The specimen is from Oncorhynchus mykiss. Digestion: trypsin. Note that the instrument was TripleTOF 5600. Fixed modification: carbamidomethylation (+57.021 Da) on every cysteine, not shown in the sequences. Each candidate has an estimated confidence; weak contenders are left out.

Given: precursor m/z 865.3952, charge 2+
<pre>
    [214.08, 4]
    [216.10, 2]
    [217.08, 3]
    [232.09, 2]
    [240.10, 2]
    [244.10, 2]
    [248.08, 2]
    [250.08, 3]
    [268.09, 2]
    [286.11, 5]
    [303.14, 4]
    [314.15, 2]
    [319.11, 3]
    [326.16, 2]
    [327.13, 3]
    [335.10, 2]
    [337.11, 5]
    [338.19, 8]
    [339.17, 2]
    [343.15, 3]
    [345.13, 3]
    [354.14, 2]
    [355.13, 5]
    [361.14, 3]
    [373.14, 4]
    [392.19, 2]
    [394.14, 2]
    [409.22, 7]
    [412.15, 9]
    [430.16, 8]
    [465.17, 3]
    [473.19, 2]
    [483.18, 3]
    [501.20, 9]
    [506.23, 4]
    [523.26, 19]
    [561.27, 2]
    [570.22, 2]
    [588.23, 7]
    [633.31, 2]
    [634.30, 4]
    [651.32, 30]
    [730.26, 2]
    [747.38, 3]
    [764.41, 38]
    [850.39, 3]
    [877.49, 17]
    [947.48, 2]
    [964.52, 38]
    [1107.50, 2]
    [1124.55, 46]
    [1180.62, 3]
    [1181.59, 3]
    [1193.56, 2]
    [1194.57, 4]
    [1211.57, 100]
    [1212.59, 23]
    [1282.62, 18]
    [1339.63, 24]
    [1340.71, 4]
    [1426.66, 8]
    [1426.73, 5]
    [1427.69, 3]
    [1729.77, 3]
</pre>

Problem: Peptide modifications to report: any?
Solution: No.

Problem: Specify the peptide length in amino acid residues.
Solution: Number of residues: 16.

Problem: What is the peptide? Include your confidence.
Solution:
* ESSSGASCSLLQNAYR, 0.99

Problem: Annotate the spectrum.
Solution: 214.08 [internal-SSG-H2O]; 217.08 [b2+]; 232.09 [internal-SSG]; 286.11 [b3-H2O+]; 335.10 [internal-SCS]; 338.19 [y2+]; 373.14 [b4-H2O+]; 392.19 [y3-NH3+]; 409.22 [y3+]; 430.16 [b5-H2O+]; 501.20 [b6-H2O+]; 506.23 [y4-NH3+]; 523.26 [y4+]; 588.23 [b7-H2O+]; 633.31 [y11-NH3++]; 634.30 [y5-NH3+]; 651.32 [y5+]; 747.38 [y6-NH3+]; 764.41 [y6+]; 877.49 [y7+]; 947.48 [y8-NH3+]; 964.52 [y8+]; 1124.55 [y9+]; 1193.56 [y10-H2O+]; 1194.57 [y10-NH3+]; 1211.57 [y10+]; 1282.62 [y11+]; 1339.63 [y12+]; 1426.66 [y13+]; 1729.77 [precursor+]

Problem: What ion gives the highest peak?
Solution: The ion y10+ accounts for m/z 1211.57: the last 10 residues (SCSLLQNAYR), charge 1+.